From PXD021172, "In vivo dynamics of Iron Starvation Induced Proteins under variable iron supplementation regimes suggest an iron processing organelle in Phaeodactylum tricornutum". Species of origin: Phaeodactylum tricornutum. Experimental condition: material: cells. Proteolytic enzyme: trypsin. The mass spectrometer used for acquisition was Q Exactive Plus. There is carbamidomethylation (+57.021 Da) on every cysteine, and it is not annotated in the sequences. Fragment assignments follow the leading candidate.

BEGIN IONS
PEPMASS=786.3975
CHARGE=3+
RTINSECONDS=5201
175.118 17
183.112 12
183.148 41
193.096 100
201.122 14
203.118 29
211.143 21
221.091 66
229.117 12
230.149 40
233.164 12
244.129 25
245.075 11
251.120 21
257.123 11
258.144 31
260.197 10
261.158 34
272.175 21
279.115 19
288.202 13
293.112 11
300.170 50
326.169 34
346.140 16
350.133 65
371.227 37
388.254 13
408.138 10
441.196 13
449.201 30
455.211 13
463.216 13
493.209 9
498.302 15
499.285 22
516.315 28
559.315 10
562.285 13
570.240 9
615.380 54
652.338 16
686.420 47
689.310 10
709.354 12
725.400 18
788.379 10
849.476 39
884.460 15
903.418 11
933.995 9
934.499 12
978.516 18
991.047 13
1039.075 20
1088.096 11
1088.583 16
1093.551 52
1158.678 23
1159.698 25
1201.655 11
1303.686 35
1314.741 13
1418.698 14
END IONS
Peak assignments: 260.20 y2, 388.25 y3, 516.32 y4, 615.38 y5, 686.42 y6, 849.48 y7, 978.52 y8, 1093.55 y9, 1303.69 y11, 652.34 y11++, 1418.70 y12, 221.09 b2, 350.13 b3, 449.20 b4, 562.29 b5, 709.35 b6, 371.23 y3-NH3, 498.30 y4-H2O, 499.29 y4-NH3, 193.10 a2, 183.15 int PI-CO, 201.12 int EV-CO, 211.14 int PI, 229.12 int EV, 233.16 int LF-CO, 245.08 int DE, 251.12 int FM-CO, 257.12 int QQ, 261.16 int LF, 279.12 int FM, 293.11 int YE, 326.17 int DPI, 346.14 int MVD, 408.14 int DEY, 441.20 int DPID, 455.21 int PIDE, 463.22 int EYAV, 493.21 int FMVD, 689.31 int PIDEYA
What it could be:
1) GYEVLFMVDPIDEYAVQQLK (0.99)
PTMs: none
Elemental formula: C109H165N23O33S
Theoretical neutral mass: 2356.1661 Da
Precursor mass error: +1.9 ppm
Share of listed intensity explained: 69%
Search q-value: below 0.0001
From protein: Heat shock protein 90 (Q5DK78)
Observed mass: 2356.171 Da